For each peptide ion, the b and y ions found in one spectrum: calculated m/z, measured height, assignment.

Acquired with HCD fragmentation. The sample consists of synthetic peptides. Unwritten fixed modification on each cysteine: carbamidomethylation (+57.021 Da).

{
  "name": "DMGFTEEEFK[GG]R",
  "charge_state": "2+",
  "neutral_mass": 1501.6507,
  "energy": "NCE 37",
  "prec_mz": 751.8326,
  "peak_list": [[175.119, 300, "y1"], [247.075, 460, "b2"], [304.096, 490, "b3"], [417.257, 110, "y2"], [564.325, 260, "y3"], [693.368, 330, "y4"], [822.410, 540, "y5"], [951.453, 500, "y6"], [1052.501, 1000, "y7"], [1199.569, 160, "y8"], [1256.591, 250, "y9"]]
}

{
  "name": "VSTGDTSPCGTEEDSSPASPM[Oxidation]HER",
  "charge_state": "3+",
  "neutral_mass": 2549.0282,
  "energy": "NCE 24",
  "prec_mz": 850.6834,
  "peak_list": [[175.119, 20, "y1"], [187.108, 140, "b2"], [304.162, 20, "y2"], [343.158, 30, "y5(2+)"], [345.177, 20, "b4"], [386.674, 30, "y6(2+)"], [460.204, 80, "b5"], [470.719, 170, "y8(2+)"], [514.235, 30, "y9(2+)"], [557.751, 40, "y10(2+)"], [561.251, 60, "b6"], [615.264, 20, "y11(2+)"], [648.284, 80, "b7"], [679.786, 20, "y12(2+)"], [685.309, 80, "y5"], [744.307, 30, "y13(2+)"], [772.341, 40, "y6"], [794.831, 20, "y14(2+)"], [823.342, 80, "y15(2+)"], [843.378, 20, "y7"], [903.357, 40, "y16(2+)"], [940.431, 170, "y8"], [951.883, 1000, "y17(2+)"], [995.399, 350, "y18(2+)"], [1027.463, 20, "y9"], [1045.923, 240, "y19(2+)"], [1103.437, 120, "y20(2+)"], [1114.495, 40, "y10"], [1123.944, 10, "b22(2+)"], [1131.947, 260, "y21(2+)"], [1182.471, 230, "y22(2+)"], [1188.466, 20, "b23(2+)"], [1225.987, 110, "y23(2+)"], [1229.521, 10, "y11"]]
}

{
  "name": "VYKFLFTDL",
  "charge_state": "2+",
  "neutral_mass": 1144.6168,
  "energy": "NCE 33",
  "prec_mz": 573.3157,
  "peak_list": [[132.102, 780, "y1"], [247.129, 1000, "y2"], [263.139, 240, "b2"], [348.177, 230, "y3"], [391.234, 150, "b3"], [495.245, 130, "y4"], [507.768, 20, "b8(2+)"], [538.302, 510, "b4"], [608.329, 60, "y5"], [651.386, 370, "b5"], [755.397, 50, "y6"], [798.455, 250, "b6"], [883.492, 600, "y7"], [899.503, 80, "b7"], [1014.529, 130, "b8"], [1046.556, 240, "y8"]]
}

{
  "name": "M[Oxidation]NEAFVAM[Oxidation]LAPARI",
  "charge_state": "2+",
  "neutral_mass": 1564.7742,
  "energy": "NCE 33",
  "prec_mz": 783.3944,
  "peak_list": [[132.102, 29, "y1"], [262.086, 529, "b2"], [391.128, 529, "b3"], [456.293, 1000, "y4"], [462.165, 353, "b4"], [527.330, 323, "y5"], [609.234, 88, "b5"], [640.414, 147, "y6"], [787.449, 265, "y7"], [858.487, 471, "y8"], [957.555, 353, "y9"], [1104.623, 382, "y10"], [1175.661, 206, "y11"]]
}

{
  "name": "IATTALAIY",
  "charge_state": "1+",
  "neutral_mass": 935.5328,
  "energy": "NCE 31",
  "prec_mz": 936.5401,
  "peak_list": [[182.081, 20, "y1"], [185.128, 270, "b2"], [286.176, 410, "b3"], [295.165, 100, "y2"], [387.224, 230, "b4"], [458.261, 1000, "b5"], [571.345, 360, "b6"], [642.382, 300, "b7"], [755.466, 20, "b8"]]
}

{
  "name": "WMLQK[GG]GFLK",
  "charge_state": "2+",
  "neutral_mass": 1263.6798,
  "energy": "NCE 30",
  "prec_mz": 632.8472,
  "peak_list": [[147.113, 160, "y1"], [260.197, 100, "y2"], [318.127, 370, "b2"], [407.265, 40, "y3"], [417.745, 10, "y6(2+)"], [431.211, 60, "b3"], [464.287, 240, "y4"], [474.287, 110, "y7(2+)"], [539.807, 60, "y8(2+)"], [559.270, 20, "b4"], [706.425, 260, "y5"], [834.483, 270, "y6"], [947.567, 1000, "y7"], [1005.497, 20, "b7"], [1078.608, 310, "y8"], [1118.582, 30, "b8"]]
}

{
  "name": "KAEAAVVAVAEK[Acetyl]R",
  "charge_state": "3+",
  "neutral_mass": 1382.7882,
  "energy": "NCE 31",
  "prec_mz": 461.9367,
  "peak_list": [[175.119, 80, "y1"], [200.139, 10, "b2"], [273.156, 50, "y4(2+)"], [285.666, 10, "b6(2+)"], [322.690, 40, "y5(2+)"], [329.182, 20, "b3"], [335.200, 60, "b7(2+)"], [345.224, 250, "y2"], [370.719, 40, "b8(2+)"], [400.219, 30, "b4"], [471.256, 190, "b5"], [474.267, 310, "y3"], [545.304, 1000, "y4"], [570.325, 720, "b6"], [644.373, 460, "y5"], [669.393, 390, "b7"], [715.410, 430, "y6"], [740.430, 300, "b8"], [814.478, 50, "y7"], [839.499, 30, "b9"]]
}